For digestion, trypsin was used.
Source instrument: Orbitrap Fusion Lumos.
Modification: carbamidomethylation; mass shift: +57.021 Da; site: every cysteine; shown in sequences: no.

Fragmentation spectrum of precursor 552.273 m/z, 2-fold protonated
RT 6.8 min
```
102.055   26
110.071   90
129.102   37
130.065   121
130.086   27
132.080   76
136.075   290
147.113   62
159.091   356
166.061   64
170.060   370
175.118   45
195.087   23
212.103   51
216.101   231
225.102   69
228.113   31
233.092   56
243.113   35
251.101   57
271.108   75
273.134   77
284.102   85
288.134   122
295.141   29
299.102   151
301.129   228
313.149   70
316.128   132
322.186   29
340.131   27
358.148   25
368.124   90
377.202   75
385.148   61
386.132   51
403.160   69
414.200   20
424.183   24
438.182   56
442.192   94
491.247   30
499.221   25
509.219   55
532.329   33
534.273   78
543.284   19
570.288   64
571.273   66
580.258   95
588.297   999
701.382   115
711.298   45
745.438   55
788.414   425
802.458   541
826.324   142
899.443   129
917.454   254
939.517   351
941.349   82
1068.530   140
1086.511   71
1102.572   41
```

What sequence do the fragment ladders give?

The precursor m/z of 552.273 at charge 2+ translates to a neutral mass of 1102.531 Da.

Reading from the C-terminal end, the y series starts at water plus a proton (19.018):
y1 147.113: +128.095 = K
y3 377.202: +230.089 = maybe E + T, or M + V; order not shown
y4 491.247: +114.045 = N
y5 588.297: +97.050 = P
y6 701.382: +113.085 = L/I
y7 788.414: +87.032 = S
y8 917.454: +129.040 = E
Step from the final y ion to the whole peptide (MH+): 186.08 = W

b ladder from the N-terminus, baseline proton = 1.007:
b2 316.128: +315.121 = maybe E + W; order not shown
b3 403.160: +87.032 = S

Sequence with mass gaps: WESLPN[gap 230.089]K. Read L as L or I.

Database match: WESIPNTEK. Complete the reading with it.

TE accounts for the 230.089 gap (calc. 230.090).
Total: 1102.529 Da calculated, 1102.531 Da from the precursor.

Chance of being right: 99%
Fragment ions:
- 102.06: immonium E
- 129.10: y1-H2O+
- 130.09: y1-NH3+
- 147.11: y1+
- 159.09: immonium W
- 288.13: a2+
- 295.14: internal PNT-H2O
- 313.15: internal PNT
- 316.13: b2+
- 377.20: y3+
- 385.15: b3-H2O+
- 403.16: b3+
- 442.19: internal PNTE
- 491.25: y4+
- 570.29: y5-H2O+
- 571.27: y5-NH3+
- 588.30: y5+
- 701.38: y6+
- 788.41: y7+
- 899.44: y8-H2O+
- 917.45: y8+